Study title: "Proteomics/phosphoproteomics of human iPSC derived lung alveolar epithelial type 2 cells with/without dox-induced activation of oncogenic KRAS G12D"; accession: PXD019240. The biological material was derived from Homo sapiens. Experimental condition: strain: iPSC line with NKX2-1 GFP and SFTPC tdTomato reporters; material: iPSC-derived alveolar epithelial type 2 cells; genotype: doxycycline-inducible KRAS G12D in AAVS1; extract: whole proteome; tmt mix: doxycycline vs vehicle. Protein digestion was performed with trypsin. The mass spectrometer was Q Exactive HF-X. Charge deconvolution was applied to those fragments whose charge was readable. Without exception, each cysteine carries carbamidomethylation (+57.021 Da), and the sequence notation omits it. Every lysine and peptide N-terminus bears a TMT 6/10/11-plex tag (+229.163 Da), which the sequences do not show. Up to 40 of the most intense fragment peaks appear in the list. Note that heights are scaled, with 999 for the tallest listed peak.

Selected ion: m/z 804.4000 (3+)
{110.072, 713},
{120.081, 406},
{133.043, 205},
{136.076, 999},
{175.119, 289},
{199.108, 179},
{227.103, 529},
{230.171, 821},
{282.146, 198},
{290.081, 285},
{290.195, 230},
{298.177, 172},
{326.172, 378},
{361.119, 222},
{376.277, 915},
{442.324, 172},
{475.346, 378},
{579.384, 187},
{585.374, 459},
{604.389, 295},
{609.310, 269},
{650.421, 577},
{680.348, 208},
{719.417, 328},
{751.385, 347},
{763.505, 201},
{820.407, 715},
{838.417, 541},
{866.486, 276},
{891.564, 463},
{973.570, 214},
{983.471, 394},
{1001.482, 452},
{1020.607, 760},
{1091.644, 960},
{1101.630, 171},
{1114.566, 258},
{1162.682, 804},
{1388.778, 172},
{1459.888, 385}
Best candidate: TYDAASYICEAAFDEVK
Confidence: very strong, 99%
Modified residues: only the fixed ones; Formula: C102[13C]8H165N21[15N]2O35S; Error: +0.6 ppm; Share of listed intensity explained: 50%; Bonds covered: 11 of 16; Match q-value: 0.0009; Source protein: Lamina-associated polypeptide 2, isoform alpha (TMPO, P42166); Precursor neutral mass: 2410.178 Da; Order not fixed by the main ion series: T1-D3, C9-A12
Peak identities: 120.081 -> immonium F, 133.043 -> immonium C(cam), 136.076 -> immonium Y, 230.171 -> cleaved tag, 290.081 -> CE internal, 361.119 -> CEA internal, 376.277 -> y1, 475.346 -> y2, 604.389 -> y3, 609.310 -> b3, 680.348 -> b4, 719.417 -> y4, 751.385 -> b5, 820.407 -> b6-H2O, 838.417 -> b6, 866.486 -> y5, 983.471 -> b7-H2O, 1001.482 -> b7, 1114.566 -> b8